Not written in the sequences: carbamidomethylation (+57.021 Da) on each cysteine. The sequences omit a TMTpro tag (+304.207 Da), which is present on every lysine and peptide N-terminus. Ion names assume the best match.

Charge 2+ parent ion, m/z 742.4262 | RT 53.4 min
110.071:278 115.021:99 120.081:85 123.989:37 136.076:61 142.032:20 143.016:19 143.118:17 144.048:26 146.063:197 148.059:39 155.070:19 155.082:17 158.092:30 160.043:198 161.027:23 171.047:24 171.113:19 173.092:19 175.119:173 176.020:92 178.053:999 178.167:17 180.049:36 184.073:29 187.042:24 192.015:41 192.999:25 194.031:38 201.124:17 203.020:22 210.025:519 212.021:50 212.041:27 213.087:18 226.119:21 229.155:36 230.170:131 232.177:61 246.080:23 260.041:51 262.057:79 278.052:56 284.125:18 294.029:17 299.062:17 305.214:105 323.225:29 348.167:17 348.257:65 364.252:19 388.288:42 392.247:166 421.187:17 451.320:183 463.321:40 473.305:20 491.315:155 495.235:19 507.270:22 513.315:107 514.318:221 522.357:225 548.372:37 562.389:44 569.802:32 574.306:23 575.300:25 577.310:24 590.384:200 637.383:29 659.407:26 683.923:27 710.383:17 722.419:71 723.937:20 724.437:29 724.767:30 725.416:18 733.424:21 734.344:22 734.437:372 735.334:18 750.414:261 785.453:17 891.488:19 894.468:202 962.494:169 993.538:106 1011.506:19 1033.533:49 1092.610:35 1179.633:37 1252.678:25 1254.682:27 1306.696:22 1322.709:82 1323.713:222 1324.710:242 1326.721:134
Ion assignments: y1 +K = 451.320; y2 +A = 522.357; y3 +D = 637.383; y4 +P = 734.437; y5 +C = 894.468; y6 +V = 993.538; y7 +V = 1092.610; b1 +S = 392.247; b2 +V = 491.315; b3 +V = 590.384; b4 +C = 750.414; b6 +PD = 962.494; b7 +A = 1033.533; b2-H2O = 473.305; a1 = 364.252; a2 = 463.321; a3 = 562.389; a4 = 722.419; p-H2O++ = 733.424; internal PDA = 284.125; intact tag = 305.214
Matches:
1. SVVCPDAK	0.99
Modifications: only the fixed ones
Precursor error: +1.1 ppm
Intensity explained: 31%
Bond coverage: 7 of 7
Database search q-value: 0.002
Protein: Progranulin (Grn, P28798)
Protein positions: 204-211
Taxon: Mus musculus
Specificity: one end was not made by the enzyme
Order not shown by the fragments: none

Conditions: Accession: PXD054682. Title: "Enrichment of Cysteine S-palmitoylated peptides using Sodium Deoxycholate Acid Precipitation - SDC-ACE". Species listed for the study: Acyrthosiphon pisum and Mus musculus. Conditions of this sample: material: tissue membrane protein fraction (pooled TMT mix of six tissues); tmt channels: kidney, heart, brain, liver, brown adipose tissue, white adipose tissue (2 replicates each), tissue mixture; extract: SDC-ACE enriched de-palmitoylated peptides; method: TMTpro labelling, high pH RP fractionation, Orbitrap Exploris 480, HCD; fraction: high pH fraction 04. The proteins had been digested by trypsin. Spectra were acquired by HCD fragmentation.